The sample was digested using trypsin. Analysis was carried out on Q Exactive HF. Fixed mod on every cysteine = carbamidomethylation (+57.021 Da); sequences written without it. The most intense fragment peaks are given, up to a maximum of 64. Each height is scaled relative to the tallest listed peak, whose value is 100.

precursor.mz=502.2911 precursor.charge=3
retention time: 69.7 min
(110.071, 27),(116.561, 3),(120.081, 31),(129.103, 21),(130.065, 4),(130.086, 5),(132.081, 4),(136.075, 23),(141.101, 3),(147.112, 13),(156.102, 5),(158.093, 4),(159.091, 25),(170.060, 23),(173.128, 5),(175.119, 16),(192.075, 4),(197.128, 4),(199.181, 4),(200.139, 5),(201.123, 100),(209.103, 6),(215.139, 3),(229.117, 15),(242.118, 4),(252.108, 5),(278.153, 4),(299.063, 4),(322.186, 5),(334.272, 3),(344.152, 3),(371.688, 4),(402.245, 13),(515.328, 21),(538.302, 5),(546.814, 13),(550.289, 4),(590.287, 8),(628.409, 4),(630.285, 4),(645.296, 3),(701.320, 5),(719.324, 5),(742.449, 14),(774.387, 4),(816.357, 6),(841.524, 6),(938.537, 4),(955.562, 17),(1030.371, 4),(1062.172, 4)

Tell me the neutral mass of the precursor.
The neutral mass is 1503.851 Da, from (m/z − 1.00728) × 3.

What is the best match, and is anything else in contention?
{"DILAHNVNILNIR": 0.99}

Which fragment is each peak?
{"immonium H": 110.071, "y1-NH3": 158.093, "y1": 175.119, "a2": 201.123, "internal AH": 209.103, "b2": 229.117, "internal HN": 252.108, "internal LAH": 322.186, "y3": 402.245, "y4": 515.328, "y9-NH3++": 538.302, "y9++": 546.814, "b5": 550.289, "y5": 628.409, "y6": 742.449, "y7": 841.524, "y8-NH3": 938.537, "y8": 955.562}

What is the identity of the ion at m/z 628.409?
The ion y5 accounts for m/z 628.409: the last 5 residues (ILNIR), charge 1+.

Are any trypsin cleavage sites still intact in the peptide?
None.

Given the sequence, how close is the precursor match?
Calculation gives m/z 502.2913, hence an error of -0.5 ppm.

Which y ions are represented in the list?
y1, y3, y4, y5, y6, y7, y8 and y9.